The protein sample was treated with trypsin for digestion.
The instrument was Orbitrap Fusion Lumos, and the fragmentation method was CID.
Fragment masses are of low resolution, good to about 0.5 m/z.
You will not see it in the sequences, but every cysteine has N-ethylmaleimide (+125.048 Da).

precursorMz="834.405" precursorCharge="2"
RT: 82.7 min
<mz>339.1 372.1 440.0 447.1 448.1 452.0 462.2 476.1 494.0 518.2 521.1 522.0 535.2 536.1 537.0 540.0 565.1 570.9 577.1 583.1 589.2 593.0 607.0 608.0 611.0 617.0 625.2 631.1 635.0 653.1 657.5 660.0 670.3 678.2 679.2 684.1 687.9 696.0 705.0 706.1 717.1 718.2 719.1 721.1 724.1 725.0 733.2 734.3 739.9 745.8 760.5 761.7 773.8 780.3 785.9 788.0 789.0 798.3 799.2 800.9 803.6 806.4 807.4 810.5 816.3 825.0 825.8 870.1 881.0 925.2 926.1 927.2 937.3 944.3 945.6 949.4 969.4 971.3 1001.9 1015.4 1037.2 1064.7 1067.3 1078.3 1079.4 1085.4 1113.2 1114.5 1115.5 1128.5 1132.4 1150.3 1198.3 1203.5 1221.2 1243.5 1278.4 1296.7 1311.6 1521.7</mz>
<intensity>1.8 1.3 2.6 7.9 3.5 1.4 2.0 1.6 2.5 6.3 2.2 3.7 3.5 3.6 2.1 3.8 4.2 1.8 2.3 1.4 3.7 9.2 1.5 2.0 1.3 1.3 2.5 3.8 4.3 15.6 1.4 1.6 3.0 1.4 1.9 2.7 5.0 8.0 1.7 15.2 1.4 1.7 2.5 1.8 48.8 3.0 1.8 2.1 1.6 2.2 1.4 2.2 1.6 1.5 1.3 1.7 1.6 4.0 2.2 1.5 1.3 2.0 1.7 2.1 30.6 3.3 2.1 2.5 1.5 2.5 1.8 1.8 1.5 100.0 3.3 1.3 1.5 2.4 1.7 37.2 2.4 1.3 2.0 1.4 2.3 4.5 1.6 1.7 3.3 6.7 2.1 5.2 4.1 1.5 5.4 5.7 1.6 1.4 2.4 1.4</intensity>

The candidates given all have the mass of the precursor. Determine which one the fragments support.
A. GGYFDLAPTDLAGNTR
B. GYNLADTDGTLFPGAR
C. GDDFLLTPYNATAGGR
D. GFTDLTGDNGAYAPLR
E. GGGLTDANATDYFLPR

A (GGYFDLAPTDLAGNTR).

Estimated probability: 99%
Peak identities: 447.1 y4, 518.2 y5, 631.1 y6, 944.3 y9, 1015.4 y10, 1128.5 y11, 1243.5 y12, 540.0 b5, 653.1 b6, 724.1 b7, 1037.2 b10, 1150.3 b11, 1221.2 b12, 522.0 b5-H2O, 635.0 b6-H2O, 706.1 b7-H2O, 1132.4 b11-H2O, 625.2 a6, 725.0 b7 isotope